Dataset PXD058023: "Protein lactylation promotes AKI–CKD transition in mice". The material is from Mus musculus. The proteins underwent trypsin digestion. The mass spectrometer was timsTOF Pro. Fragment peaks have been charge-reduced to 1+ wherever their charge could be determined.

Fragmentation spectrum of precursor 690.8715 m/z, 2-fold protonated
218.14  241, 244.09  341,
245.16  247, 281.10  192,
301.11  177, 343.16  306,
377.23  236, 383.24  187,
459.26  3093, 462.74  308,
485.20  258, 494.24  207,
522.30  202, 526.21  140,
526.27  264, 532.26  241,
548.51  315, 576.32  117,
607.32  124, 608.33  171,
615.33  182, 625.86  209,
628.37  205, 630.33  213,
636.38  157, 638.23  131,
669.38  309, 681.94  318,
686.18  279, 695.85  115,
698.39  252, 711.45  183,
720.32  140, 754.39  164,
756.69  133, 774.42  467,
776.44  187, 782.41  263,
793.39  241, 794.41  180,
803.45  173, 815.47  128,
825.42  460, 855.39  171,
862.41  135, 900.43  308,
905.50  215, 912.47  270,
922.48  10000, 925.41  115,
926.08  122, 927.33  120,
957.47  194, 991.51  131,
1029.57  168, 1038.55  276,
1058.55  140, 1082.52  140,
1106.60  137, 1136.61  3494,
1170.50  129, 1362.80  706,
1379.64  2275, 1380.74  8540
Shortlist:
* MLK(hib)PAFIFDGR: 0.90
Modified residues: hydroxyisobutyrylation on K3 | Elemental formula: C65H101N15O16S | Calculated mass: 1379.7271 Da | Precursor mass error: +0.9 ppm | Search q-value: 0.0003 | Observed mass: 1379.728 Da | Stretches of unproven order: M1-L2, F8-R11
Peak annotations:
| m/z | ion |
|---|---|
| 459.26 | b(3) |
| 494.24 | y(4) |
| 576.32 | internal PAFIF |
| 607.32 | y(5) |
| 754.39 | y(6) |
| 774.42 | b(6) |
| 825.42 | y(7) |
| 922.48 | y(8) |
| 1136.61 | y(9) |
| 1380.74 | precursor |